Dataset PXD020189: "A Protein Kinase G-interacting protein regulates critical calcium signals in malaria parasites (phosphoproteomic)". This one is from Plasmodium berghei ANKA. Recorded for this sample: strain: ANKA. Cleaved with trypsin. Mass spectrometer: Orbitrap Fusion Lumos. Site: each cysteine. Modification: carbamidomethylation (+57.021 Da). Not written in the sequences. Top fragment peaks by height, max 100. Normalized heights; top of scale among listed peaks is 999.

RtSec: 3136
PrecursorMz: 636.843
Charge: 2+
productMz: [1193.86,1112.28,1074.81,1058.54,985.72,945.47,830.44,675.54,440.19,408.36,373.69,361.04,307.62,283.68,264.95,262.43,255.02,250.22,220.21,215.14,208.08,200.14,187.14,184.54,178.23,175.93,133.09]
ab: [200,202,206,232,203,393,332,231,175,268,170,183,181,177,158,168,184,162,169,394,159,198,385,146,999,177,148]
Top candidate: ITIDNLNDINK
Conf.: highly likely
Modifications: none
Formula: C54H93N15O20
Calculated mass: 1271.6721 Da
Share of listed intensity explained: 26%
Backbone bonds with an ion: 3 of 10
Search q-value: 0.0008
Protein match: NOT family protein, putative (PBANKA_1025500, A0A509ANG5)
Position in protein: 347-357
Organism: Plasmodium berghei
Precursor neutral mass: 1271.671 Da
Order taken from the database: I1-T2, N5-K11
Fragment annotation: 187.14 (a2) | 215.14 (b2) | 830.44 (y7) | 945.47 (y8) | 1058.54 (y9)